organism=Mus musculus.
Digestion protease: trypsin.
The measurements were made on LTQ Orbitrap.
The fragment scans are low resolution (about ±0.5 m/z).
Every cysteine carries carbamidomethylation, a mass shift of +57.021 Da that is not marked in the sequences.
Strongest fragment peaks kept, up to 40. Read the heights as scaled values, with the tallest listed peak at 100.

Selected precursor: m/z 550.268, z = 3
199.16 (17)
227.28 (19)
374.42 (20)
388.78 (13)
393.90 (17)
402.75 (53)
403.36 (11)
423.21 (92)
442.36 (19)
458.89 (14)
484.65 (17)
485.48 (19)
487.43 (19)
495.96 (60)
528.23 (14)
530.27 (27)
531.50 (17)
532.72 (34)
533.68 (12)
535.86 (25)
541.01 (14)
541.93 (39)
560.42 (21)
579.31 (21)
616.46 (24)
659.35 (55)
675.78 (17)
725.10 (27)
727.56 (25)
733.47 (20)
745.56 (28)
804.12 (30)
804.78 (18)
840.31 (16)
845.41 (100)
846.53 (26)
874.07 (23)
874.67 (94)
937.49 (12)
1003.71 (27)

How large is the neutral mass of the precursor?
It comes to 1647.782 Da, via (m/z − 1.00728) × 3.

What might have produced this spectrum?
AEK[Label:13C(6)]DEPGAWEETFK[Label:13C(6)] (confidence 99%)

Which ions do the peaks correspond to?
{"845.41": "y(6)", "423.21": "y(6)^2", "495.96": "b(9)^2", "659.35": "y(5)", "402.75": "b(8)^2", "725.10": "y(12)^2", "530.27": "y(4)", "846.53": "y(6) iso1", "535.86": "y(9)^2", "579.31": "b(5)", "560.42": "b(10)^2", "733.47": "b(7)", "487.43": "y(8)^2", "393.90": "b(8)-H2O^2", "675.78": "b(12)^2", "458.89": "y(7)^2"}